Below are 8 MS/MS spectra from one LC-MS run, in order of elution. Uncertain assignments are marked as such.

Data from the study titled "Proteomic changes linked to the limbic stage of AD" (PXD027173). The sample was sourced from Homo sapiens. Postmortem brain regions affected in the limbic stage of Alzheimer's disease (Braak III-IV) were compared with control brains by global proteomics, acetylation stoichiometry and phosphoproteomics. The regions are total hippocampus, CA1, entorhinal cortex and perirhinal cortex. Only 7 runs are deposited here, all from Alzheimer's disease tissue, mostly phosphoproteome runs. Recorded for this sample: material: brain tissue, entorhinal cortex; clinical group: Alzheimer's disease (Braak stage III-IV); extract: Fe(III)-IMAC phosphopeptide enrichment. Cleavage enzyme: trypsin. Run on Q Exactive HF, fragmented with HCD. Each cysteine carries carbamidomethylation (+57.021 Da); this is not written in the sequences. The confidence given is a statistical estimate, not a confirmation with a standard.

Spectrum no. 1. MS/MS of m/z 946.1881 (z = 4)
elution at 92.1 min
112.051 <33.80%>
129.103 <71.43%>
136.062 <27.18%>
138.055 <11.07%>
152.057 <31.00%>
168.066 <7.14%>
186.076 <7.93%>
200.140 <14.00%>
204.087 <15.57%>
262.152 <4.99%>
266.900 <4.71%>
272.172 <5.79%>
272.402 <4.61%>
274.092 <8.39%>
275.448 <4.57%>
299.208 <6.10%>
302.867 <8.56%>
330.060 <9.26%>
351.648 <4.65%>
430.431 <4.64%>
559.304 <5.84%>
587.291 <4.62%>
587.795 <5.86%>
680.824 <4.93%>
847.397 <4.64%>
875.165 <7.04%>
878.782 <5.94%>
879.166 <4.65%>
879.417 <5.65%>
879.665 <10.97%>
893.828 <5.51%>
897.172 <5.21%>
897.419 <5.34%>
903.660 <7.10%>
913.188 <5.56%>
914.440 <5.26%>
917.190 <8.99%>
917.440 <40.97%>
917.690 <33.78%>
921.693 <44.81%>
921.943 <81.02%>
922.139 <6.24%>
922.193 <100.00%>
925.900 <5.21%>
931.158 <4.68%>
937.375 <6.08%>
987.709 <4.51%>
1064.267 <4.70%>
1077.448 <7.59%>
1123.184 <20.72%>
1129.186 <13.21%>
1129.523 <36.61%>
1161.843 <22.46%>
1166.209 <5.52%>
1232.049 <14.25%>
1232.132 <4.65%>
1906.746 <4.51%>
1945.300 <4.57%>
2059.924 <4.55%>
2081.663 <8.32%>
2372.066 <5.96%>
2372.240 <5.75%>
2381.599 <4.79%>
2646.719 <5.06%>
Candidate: VAKPDLVHQEAVDKEESY[Phospho]ESSGEHESLTMESLK, 35% or VAKPDLVHQEAVDKEES[Phospho]YESSGEHESLTMESLK, 10% or VAKPDLVHQEAVDKEESYES[Phospho]SGEHESLTMESLK, 5% or VAKPDLVHQEAVDKEESYESS[Phospho]GEHESLTMESLK, 5%
Too few site-determining ions to place the modification firmly.
Fragment annotation (first sequence): 129.103 y1-H2O, 299.208 b3, 559.304 b10^2, 587.795 y10^2, 680.824 y12^2, 903.660 y31^4, 921.693 precursor-H3PO4^4, 921.943 precursor-H3PO4^4 13C, 922.193 precursor-H3PO4^4 13C2, 1161.843 y30^3

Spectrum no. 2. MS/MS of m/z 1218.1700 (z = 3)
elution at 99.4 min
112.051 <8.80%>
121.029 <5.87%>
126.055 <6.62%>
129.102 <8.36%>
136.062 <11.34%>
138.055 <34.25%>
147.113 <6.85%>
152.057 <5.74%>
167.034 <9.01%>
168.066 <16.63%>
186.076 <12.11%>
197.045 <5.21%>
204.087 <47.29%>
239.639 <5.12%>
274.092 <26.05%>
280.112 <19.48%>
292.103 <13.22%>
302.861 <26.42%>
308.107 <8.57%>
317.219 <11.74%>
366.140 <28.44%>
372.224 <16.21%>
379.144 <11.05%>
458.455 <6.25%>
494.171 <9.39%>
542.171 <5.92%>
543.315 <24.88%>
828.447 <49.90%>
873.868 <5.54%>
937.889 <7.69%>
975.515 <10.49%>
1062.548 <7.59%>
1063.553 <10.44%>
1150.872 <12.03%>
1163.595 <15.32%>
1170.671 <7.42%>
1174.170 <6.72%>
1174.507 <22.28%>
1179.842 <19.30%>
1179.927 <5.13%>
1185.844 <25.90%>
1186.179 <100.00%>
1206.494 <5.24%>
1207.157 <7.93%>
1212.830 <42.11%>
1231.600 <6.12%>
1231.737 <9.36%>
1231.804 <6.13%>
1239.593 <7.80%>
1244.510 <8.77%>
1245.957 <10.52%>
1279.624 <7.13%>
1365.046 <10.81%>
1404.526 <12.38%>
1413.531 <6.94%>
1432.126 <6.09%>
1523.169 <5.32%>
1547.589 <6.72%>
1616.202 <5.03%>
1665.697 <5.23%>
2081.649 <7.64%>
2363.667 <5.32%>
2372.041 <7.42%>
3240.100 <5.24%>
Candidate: CFADS[Phospho]LEQTNHEKDSESSNDDTSFPSTPEGIK, 30% or CFADSLEQTNHEKDS[Phospho]ESSNDDTSFPSTPEGIK, 15% or CFADSLEQTNHEKDSESS[Phospho]NDDTSFPSTPEGIK, 15% or CFADSLEQTNHEKDSES[Phospho]SNDDTSFPSTPEGIK, 15%
Too few site-determining ions to place the modification firmly.
Fragment annotation (first sequence): 129.102 y1-H2O, 147.113 y1, 280.112 a2, 308.107 b2, 317.219 y3, 379.144 b3, 494.171 b4, 543.315 y5, 828.447 y8, 975.515 y9, 1062.548 y10, 1163.595 y11, 1404.526 b24-NH3^2

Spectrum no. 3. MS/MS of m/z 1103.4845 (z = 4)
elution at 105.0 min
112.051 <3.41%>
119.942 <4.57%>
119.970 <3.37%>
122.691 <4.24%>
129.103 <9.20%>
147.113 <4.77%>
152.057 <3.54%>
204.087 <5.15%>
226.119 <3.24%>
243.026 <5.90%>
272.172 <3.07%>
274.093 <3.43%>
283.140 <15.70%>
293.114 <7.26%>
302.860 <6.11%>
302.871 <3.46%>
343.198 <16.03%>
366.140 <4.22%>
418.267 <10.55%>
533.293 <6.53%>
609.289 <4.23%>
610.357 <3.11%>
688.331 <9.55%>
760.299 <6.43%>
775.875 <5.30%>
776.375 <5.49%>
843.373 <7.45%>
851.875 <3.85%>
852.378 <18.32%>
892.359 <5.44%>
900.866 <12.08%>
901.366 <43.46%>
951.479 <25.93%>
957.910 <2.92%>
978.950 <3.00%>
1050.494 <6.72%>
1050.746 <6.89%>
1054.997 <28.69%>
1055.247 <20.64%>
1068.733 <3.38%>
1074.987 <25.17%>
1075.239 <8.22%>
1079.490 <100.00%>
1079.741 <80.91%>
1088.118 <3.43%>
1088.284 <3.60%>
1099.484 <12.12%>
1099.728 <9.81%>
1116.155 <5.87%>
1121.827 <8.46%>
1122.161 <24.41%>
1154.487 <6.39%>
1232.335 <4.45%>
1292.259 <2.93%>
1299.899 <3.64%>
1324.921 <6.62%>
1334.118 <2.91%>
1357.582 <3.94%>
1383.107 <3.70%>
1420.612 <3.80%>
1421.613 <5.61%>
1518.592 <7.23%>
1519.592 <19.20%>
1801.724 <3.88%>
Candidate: KDVPLGPEDPKEEDGSFDYSDEDNKPLQGS[Phospho]QTS[Phospho]LDGTIK, 10% or KDVPLGPEDPKEEDGSFDYS[Phospho]DEDNKPLQGSQTS[Phospho]LDGTIK, 5% or KDVPLGPEDPKEEDGSFDYSDEDNKPLQGSQT[Phospho]S[Phospho]LDGTIK, 5% or KDVPLGPEDPKEEDGS[Phospho]FDYSDEDNKPLQGSQTS[Phospho]LDGTIK, 5%
Too few site-determining ions to place the modification firmly.
Fragment annotation (first sequence): 129.103 y1-H2O, 147.113 y1, 226.119 b2-H2O, 343.198 b3, 418.267 y4, 533.293 y5, 610.357 b6, 951.479 b9

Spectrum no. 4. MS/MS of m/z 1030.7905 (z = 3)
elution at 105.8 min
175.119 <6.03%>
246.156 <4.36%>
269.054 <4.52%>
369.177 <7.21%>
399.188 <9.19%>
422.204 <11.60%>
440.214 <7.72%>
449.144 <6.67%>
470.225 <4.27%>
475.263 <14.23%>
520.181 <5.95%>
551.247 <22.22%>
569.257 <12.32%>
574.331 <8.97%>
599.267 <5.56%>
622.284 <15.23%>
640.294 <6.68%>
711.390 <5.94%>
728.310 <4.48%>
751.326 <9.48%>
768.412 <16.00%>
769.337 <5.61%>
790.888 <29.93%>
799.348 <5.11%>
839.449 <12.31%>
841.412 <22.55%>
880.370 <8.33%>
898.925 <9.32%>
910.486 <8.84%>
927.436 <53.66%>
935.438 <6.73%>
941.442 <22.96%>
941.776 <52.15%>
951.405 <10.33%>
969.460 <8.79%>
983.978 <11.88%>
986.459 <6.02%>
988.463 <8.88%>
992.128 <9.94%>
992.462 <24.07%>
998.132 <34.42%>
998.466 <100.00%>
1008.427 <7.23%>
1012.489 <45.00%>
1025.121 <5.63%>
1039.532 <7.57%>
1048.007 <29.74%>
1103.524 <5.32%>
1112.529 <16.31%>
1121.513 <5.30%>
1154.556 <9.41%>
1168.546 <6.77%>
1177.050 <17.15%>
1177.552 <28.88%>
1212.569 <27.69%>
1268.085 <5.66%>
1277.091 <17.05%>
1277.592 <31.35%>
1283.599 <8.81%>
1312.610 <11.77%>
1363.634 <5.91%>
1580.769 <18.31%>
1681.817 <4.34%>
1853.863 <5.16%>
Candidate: ST[Phospho]PTAEAEEAGIGDTPSLEDEAAGHVTQAR, 85% or S[Phospho]TPTAEAEEAGIGDTPSLEDEAAGHVTQAR, 10%
Too few site-determining ions to place the modification firmly.
Fragment annotation (first sequence): 175.119 y1, 246.156 y2, 269.054 b2, 369.177 b4-H3PO4, 399.188 internal-PTAE, 440.214 b5-H3PO4, 449.144 b4-H2O, 470.225 internal-PTAEA, 475.263 y4, 520.181 b5-H2O, 569.257 b6-H3PO4, 574.331 y5, 599.267 internal-PTAEAE, 640.294 b7-H3PO4, 711.390 y6, 768.412 y7, 769.337 b8-H3PO4, 790.888 y15^2, 839.449 y8, 841.412 y16^2, 898.925 y17^2, 910.486 y9, 927.436 y18^2, 941.442 y28^3, 941.776 y28^3 13C, 983.978 y19^2, 998.132 precursor-H3PO4^3, 998.466 precursor-H3PO4^3 13C, 1012.489 y20^2, 1025.121 precursor-NH3^3, 1039.532 y10, 1048.007 y21^2, 1103.524 y22-H2O^2, 1112.529 y22^2, 1154.556 y11, 1168.546 y23-NH3^2, 1177.050 y23^2, 1177.552 y23^2 13C, 1212.569 y24^2, 1268.085 y25-H2O^2, 1277.091 y25^2, 1277.592 y25^2 13C, 1283.599 y12, 1312.610 y26^2, 1580.769 y15, 1681.817 y16, 1853.863 y18

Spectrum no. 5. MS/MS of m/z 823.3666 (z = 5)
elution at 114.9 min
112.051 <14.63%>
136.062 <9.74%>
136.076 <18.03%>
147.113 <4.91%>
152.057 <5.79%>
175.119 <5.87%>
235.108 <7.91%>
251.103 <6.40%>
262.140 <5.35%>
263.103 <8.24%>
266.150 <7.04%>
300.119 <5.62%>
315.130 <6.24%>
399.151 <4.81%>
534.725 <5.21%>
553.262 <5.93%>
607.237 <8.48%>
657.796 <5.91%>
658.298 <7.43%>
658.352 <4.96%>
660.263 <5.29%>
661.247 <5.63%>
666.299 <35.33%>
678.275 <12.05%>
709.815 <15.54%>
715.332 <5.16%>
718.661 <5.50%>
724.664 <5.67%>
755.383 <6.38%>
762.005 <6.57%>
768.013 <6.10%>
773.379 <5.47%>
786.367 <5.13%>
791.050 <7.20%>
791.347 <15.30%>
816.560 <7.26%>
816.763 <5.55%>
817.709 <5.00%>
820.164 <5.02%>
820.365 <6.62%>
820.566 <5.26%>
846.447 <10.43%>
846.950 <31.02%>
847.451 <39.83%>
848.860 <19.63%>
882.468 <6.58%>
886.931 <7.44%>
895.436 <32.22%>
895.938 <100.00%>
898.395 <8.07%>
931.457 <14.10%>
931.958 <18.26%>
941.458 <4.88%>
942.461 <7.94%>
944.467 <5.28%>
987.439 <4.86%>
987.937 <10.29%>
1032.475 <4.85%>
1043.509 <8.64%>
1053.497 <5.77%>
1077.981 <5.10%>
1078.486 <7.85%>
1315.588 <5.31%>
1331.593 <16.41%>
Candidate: QS[Phospho]PDHPTVGAGVLHITENGPTEVDYSPSDMQDSSLSHK, 35% or QSPDHPT[Phospho]VGAGVLHITENGPTEVDYSPSDMQDSSLSHK, 10% or QSPDHPTVGAGVLHITENGPT[Phospho]EVDYSPSDMQDSSLSHK, 5% or QSPDHPTVGAGVLHIT[Phospho]ENGPTEVDYSPSDMQDSSLSHK, 5%
Too few site-determining ions to place the modification firmly.
Fragment annotation (first sequence): 136.076 immonium Y, 147.113 y1, 300.119 internal-PSD, 658.352 y6, 666.299 y12^2, 709.815 y13^2, 773.379 y7, 786.367 b15-H2O^2, 791.347 y14^2, 848.860 y15^2, 898.395 y16^2, 987.439 b19-NH3^2, 987.937 b19-NH3^2 13C, 1032.475 y9, 1331.593 y12

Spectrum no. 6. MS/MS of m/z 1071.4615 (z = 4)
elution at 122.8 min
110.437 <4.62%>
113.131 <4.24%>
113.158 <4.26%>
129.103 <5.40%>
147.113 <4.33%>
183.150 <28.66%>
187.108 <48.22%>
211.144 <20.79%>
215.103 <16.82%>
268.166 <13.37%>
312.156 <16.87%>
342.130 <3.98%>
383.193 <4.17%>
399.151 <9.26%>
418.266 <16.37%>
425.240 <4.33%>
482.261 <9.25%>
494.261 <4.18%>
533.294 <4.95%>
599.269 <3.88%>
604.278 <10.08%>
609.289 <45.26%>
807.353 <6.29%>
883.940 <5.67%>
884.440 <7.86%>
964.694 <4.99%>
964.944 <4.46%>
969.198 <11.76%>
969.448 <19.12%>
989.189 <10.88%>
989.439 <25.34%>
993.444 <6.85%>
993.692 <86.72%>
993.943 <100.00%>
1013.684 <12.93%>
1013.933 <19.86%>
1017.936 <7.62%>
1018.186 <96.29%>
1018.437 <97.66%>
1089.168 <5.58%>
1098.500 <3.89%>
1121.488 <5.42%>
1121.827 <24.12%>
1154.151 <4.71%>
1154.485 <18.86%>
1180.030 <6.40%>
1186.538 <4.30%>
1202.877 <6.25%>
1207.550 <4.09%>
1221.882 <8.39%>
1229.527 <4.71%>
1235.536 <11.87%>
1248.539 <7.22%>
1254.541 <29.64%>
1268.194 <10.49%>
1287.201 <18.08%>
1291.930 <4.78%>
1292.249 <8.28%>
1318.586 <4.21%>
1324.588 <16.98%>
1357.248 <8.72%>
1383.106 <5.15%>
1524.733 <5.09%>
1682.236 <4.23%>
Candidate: DVPLGPEDPKEEDGS[Phospho]FDYSDEDNKPLQGSQTS[Phospho]LDGTIK, 20% or DVPLGPEDPKEEDGSFDYS[Phospho]DEDNKPLQGSQTS[Phospho]LDGTIK, 20% or DVPLGPEDPKEEDGS[Phospho]FDYSDEDNKPLQGSQT[Phospho]SLDGTIK, 10% or DVPLGPEDPKEEDGSFDYS[Phospho]DEDNKPLQGSQT[Phospho]SLDGTIK, 10%
Too few site-determining ions to place the modification firmly.
Fragment annotation (first sequence): 129.103 y1-H2O, 147.113 y1, 187.108 a2, 215.103 b2, 312.156 b3, 418.266 y4, 425.240 b4, 482.261 b5, 533.294 y5, 883.940 y16^2, 884.440 y16^2 13C, 1017.936 y36^4, 1098.500 y20-NH3^2, 1154.151 y30^3, 1180.030 y21-NH3^2, 1186.538 y11, 1524.733 y14

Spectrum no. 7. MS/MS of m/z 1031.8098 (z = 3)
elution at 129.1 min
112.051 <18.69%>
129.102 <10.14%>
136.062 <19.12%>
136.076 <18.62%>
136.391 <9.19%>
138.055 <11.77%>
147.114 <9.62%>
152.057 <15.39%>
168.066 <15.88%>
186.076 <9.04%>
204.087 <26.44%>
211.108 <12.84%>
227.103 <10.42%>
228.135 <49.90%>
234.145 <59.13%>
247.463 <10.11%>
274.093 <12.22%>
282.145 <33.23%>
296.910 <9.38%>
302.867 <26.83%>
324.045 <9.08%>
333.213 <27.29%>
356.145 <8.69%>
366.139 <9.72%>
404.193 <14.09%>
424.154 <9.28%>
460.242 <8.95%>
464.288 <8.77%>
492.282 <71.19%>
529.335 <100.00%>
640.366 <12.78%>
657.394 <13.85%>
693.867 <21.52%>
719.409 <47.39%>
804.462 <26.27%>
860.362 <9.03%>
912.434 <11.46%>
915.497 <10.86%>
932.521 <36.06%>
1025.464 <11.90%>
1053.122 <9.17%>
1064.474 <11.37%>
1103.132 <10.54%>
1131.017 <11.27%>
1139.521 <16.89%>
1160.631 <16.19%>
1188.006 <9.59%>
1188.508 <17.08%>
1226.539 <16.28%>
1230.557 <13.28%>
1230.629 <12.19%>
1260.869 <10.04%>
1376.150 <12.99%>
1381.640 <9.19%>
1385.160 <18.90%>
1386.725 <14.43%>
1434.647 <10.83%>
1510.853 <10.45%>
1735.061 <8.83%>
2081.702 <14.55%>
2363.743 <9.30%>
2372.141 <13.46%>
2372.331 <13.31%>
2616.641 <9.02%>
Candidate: VQPPSPLPSSM[Oxidation]DSNSS[Phospho]PEEVQFQPVVSK, 40% or VQPPSPLPSSM[Oxidation]DSNS[Phospho]SPEEVQFQPVVSK, 15% or VQPPSPLPSSM[Oxidation]DS[Phospho]NSSPEEVQFQPVVSK, 10% or VQPPSPLPSS[Phospho]M[Oxidation]DSNSSPEEVQFQPVVSK, 10%
Too few site-determining ions to place the modification firmly.
Fragment annotation (first sequence): 129.102 y1-H2O, 147.114 y1, 211.108 b2-NH3, 227.103 internal-PE, 228.135 b2, 234.145 y2, 282.145 internal-PPS, 333.213 y3, 356.145 internal-PEE, 404.193 internal-QFQ, 492.282 internal-PPSPL, 529.335 y5, 640.366 y6-NH3, 657.394 y6, 693.867 y12^2, 719.409 b7, 804.462 y7, 915.497 y8-NH3, 932.521 y8, 1160.631 y10, 1188.006 y21^2, 1188.508 y21^2 13C, 1386.725 y12

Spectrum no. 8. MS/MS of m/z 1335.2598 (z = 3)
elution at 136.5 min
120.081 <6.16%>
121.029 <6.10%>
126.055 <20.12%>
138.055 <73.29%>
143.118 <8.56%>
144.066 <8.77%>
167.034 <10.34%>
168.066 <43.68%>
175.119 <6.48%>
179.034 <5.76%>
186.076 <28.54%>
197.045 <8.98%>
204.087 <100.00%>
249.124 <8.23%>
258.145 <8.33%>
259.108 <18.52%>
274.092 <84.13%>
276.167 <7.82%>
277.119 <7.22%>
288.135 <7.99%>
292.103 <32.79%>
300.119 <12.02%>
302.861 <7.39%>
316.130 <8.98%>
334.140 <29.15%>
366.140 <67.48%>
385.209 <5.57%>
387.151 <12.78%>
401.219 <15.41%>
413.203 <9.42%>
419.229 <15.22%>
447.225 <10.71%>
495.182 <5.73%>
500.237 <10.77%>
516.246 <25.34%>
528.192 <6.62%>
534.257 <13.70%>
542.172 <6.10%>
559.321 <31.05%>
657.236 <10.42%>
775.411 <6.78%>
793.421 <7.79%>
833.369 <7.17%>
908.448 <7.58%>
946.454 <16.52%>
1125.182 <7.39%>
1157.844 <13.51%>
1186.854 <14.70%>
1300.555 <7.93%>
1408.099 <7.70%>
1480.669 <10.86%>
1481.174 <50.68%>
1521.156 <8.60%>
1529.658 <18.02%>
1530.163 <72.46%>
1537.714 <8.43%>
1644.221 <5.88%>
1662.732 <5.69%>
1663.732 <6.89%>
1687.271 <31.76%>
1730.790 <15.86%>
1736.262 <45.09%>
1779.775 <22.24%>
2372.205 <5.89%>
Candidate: EFGISPSDIPFSQGSGSRPDLS[Phospho]PSYEYDDFSPSVTR, 50% or EFGISPSDIPFS[Phospho]QGSGSRPDLSPSYEYDDFSPSVTR, 15% or EFGISPSDIPFSQGS[Phospho]GSRPDLSPSYEYDDFSPSVTR, 10% or EFGISPSDIPFSQGSGS[Phospho]RPDLSPSYEYDDFSPSVTR, 10%
Too few site-determining ions to place the modification firmly.
Fragment annotation (first sequence): 120.081 immonium F, 175.119 y1, 249.124 a2, 258.145 internal-GIS, 259.108 b2-H2O, 276.167 y2, 277.119 b2, 300.119 internal-PSD, 316.130 b3-H2O, 334.140 b3, 385.209 internal-ISPS, 387.151 internal-SPSD, 413.203 internal-PSDI, 419.229 a4, 447.225 b4, 516.246 b5-H2O, 534.257 b5, 559.321 y5, 775.411 y7-H2O, 793.421 y7, 833.369 b8, 908.448 y8, 946.454 b9, 1480.669 y27-H3PO4^2, 1521.156 y27-NH3^2, 1529.658 y27^2, 1662.732 y14, 1663.732 y14 13C